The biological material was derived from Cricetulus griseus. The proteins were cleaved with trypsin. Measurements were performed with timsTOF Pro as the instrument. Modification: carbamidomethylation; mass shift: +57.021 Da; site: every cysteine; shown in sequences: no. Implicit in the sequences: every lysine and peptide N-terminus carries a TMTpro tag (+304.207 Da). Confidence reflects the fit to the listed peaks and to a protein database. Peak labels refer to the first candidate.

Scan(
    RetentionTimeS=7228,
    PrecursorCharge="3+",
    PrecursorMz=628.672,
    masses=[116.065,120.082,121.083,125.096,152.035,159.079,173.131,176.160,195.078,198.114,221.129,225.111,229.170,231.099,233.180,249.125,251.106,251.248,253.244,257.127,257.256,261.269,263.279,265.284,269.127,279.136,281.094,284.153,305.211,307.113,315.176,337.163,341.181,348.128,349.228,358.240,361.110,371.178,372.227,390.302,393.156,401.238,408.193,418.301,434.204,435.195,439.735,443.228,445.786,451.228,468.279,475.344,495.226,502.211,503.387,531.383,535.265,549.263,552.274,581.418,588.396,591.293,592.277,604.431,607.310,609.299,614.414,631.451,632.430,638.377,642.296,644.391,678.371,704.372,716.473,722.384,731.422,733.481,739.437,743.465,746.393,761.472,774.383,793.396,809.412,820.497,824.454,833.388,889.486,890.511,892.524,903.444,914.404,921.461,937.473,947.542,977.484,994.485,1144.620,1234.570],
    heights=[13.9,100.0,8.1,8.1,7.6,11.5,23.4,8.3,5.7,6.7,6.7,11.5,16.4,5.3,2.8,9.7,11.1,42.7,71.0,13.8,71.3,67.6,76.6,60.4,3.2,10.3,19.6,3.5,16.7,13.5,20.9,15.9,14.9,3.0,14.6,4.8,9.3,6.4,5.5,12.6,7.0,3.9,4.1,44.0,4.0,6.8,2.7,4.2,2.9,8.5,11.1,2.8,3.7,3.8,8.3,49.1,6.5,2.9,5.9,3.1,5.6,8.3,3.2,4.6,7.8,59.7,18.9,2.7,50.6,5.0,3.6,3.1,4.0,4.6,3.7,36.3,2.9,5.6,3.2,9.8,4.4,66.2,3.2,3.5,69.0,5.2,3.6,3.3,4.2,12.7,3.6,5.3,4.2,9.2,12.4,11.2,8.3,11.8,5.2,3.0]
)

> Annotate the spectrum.
y_3 +FER = 451.228 | y_4 +T = 552.274 | y_5 +G = 609.299 | y_6 +L = 722.384 | y_7 +S = 809.412 | y_8 +Q = 937.473 | y_9 +G = 994.485 | b_1 +L = 418.301 | b_2 +L = 531.383 | b_3 +T = 632.430 | b_4 +E = 761.472 | b_5 +E = 890.511 | b_6 +G = 947.542 | y_3-NH3 = 434.204 | y_5-H2O = 591.293 | y_5-NH3 = 592.277 | y_6-H2O = 704.372 | y_9-NH3 = 977.484 | y_11-H2O = 1234.570 | b_3-H2O = 614.414 | b_4-H2O = 743.465 | b_8-H2O = 1144.620 | a_1 = 390.302 | a_2 = 503.387 | a_3 = 604.431 | a_4 = 733.481 | internal-TF-CO = 221.129 | internal-TE = 231.099 | internal-TF = 249.125 | F immonium = 120.082

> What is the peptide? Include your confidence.
LLTEEGQSLGTFER (prob. 99%)

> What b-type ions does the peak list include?
b1, b2, b3, b4, b5 and b6.

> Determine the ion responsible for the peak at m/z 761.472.
m/z 761.472, ion b_4, the first 4 residues (LLTE), charge 1+.